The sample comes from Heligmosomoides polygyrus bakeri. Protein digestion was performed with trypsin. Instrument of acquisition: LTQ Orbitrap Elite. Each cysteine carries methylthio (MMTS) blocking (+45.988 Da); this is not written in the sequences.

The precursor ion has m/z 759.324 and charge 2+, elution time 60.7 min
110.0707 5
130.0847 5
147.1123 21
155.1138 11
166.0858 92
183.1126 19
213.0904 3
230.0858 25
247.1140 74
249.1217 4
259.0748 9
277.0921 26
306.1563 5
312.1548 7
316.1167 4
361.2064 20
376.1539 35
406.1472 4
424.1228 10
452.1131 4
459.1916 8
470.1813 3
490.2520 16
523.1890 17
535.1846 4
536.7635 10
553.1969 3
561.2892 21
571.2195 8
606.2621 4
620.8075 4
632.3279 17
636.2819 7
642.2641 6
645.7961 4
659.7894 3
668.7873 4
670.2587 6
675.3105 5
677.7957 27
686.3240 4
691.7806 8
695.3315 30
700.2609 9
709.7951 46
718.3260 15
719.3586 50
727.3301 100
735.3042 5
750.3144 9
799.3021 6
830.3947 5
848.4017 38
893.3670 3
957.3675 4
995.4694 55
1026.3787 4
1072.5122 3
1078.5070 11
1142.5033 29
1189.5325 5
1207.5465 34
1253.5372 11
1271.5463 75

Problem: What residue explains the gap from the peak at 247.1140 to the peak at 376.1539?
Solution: The difference is 129.0399, which corresponds to glutamate (E), residue mass 129.0426.

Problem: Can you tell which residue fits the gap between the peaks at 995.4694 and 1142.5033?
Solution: Spacing 147.0339 -> methionine (M) with oxidation, residue mass 147.0354.

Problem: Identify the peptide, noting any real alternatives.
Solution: VM(+15.99)EM(+15.99)FESAAEDVK
Estimated confidence: highly likely, 90%

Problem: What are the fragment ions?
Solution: 727.3301 is precursor-CH4SO++, 1271.5463 is y11, 247.1140 is b2, 995.4694 is y9, 719.3586 is y7, 709.7951 is y12++, 848.4017 is y8, 376.1539 is b3, 1207.5465 is y11-CH4SO, 1142.5033 is y10, 677.7957 is y12-CH4SO++, 147.1123 is y1, 561.2892 is y5, 361.2064 is y3, 183.1126 is b2-CH4SO, 632.3279 is y6, 523.1890 is b4, 490.2520 is y4, 1078.5070 is y10-CH4SO, 1253.5372 is y11-H2O, 424.1228 is int. M(+15.99)EM(+15.99), 459.1916 is b4-CH4SO, 636.2819 is y11++, 312.1548 is b3-CH4SO, 799.3021 is b6, 670.2587 is b5, 642.2641 is a5, 735.3042 is b6-CH4SO, 130.0847 is y1-NH3, 830.3947 is y8-H2O, 316.1167 is int. AED, 606.2621 is b5-CH4SO, 957.3675 is b8, 893.3670 is b8-CH4SO, 553.1969 is int. EM(+15.99)FE